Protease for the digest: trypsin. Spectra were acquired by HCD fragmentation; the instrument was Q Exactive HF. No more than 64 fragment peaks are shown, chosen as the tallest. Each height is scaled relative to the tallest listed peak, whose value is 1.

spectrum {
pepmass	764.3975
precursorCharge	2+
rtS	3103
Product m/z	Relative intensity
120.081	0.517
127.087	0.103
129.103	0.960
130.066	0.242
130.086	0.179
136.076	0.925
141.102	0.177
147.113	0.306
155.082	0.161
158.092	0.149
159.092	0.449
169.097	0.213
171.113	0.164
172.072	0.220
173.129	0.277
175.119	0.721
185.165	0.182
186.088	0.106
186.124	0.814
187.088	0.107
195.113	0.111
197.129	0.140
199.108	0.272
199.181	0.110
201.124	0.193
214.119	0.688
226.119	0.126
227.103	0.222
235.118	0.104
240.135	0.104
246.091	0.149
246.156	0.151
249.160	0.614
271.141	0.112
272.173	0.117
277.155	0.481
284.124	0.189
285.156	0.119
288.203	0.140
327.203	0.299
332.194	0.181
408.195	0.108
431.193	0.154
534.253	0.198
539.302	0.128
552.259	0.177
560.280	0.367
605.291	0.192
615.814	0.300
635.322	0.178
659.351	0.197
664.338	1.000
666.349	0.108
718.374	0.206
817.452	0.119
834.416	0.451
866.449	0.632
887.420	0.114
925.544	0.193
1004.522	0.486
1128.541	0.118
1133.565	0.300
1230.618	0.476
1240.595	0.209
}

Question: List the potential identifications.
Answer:
* SIPPEGLAQSELMR | 99%

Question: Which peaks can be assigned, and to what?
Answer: {"175.119": "y1", "635.322": "y5", "834.416": "y7", "1004.522": "y9", "1133.565": "y10", "1230.618": "y11", "615.814": "y11 2+", "664.338": "y12 2+", "201.124": "b2", "158.092": "y1-NH3", "173.129": "a2", "284.124": "PEG internal"}

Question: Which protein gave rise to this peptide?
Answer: Phenylalanine--tRNA ligase alpha subunit (FARSA, Q9Y285), residues 83 to 96.

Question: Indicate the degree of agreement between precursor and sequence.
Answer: Calc. m/z 764.3954, error +2.7 ppm.

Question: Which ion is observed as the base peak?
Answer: The peak at m/z 664.338 comes from y12 2+, that is, the last 12 residues (PPEGLAQSELMR), charge 2+.